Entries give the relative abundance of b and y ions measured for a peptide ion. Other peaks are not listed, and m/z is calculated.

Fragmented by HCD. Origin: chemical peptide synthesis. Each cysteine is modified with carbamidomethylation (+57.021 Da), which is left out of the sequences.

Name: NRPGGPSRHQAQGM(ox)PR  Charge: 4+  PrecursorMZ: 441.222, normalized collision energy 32
271.151;15 <b2>,
272.172;30 <y2>,
320.502;10 <b9(3+)>,
363.188;64 <b10(3+)>,
386.867;27 <b11(3+)>,
411.720;33 <b8(2+)>,
425.226;55 <b4>,
429.554;15 <b12(3+)>,
448.561;15 <b13(3+)>,
476.229;57 <y4>,
480.250;100 <b9(2+)>,
482.247;36 <b5>,
497.913;14 <y14(3+)>,
544.279;44 <b10(2+)>,
579.797;41 <b11(2+)>,
592.291;10 <y10(2+)>,
604.287;30 <y5>,
640.817;7 <y11(2+)>,
697.839;7 <y13(2+)>

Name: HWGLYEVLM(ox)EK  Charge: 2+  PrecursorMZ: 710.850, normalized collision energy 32
147.113;11 <y1>,
276.155;11 <y2>,
324.146;100 <b2>,
381.167;9 <b3>,
393.682;2 <b6(2+)>,
423.191;24 <y3>,
443.216;4 <b7(2+)>,
494.251;11 <b4>,
536.275;25 <y4>,
635.343;14 <y5>,
642.321;2 <y10(2+)>,
657.314;7 <b5>,
764.386;10 <y6>,
786.357;20 <b6>,
885.425;26 <b7>,
927.449;15 <y7>,
998.509;15 <b8>,
1040.533;7 <y8>,
1097.555;54 <y9>,
1145.545;3 <b9>,
1274.587;1 <b10>,
1283.634;22 <y10>

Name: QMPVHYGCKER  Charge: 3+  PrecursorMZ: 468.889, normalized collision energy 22
175.119;2 <y1>,
260.106;9 <b2>,
406.690;7 <y6(2+)>,
475.219;8 <y7(2+)>,
524.753;4 <y8(2+)>,
573.280;100 <y9(2+)>,
638.800;5 <y10(2+)>,
649.309;1 <y5>,
812.372;2 <y6>

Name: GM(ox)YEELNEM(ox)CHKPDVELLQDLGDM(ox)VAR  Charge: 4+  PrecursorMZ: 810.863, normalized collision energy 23
175.119;15 <y1>,
205.064;14 <b2>,
246.156;7 <y2>,
332.658;7 <y6(2+)>,
345.224;4 <y3>,
368.127;6 <b3>,
389.200;12 <y7(2+)>,
492.260;8 <y4>,
497.170;5 <b4>,
510.743;13 <y9(2+)>,
567.285;4 <y10(2+)>,
607.287;14 <y5>,
664.308;100 <y6>,
703.297;8 <b17(3+)>,
740.992;5 <b18(3+)>,
777.392;27 <y7>,
795.396;8 <y14(2+)>,
822.020;19 <b20(3+)>,
892.419;41 <y8>,
997.900;10 <b16(2+)>,
1020.478;17 <y9>,
1054.442;32 <b17(2+)>,
1110.984;27 <b18(2+)>,
1232.527;30 <b20(2+)>

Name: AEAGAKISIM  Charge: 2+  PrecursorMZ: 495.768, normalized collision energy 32
150.058;56 <y1>,
201.087;100 <b2>,
263.142;9 <y2>,
272.124;8 <b3>,
329.146;4 <b4>,
400.183;5 <b5>,
591.353;10 <y5>,
662.391;8 <y6>,
719.412;21 <y7>,
728.394;27 <b8>,
790.449;51 <y8>,
841.478;6 <b9>

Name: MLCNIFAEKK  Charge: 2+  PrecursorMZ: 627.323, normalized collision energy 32
147.113;25 <y1>,
245.132;32 <b2>,
275.208;31 <y2>,
404.250;10 <y3>,
405.162;17 <b3>,
475.287;21 <y4>,
505.260;43 <y8(2+)>,
519.205;9 <b4>,
561.802;31 <y9(2+)>,
622.356;52 <y5>,
632.289;7 <b5>,
735.440;18 <y6>,
779.358;2 <b6>,
849.483;43 <y7>,
979.438;1 <b8>,
1009.514;100 <y8>,
1122.598;18 <y9>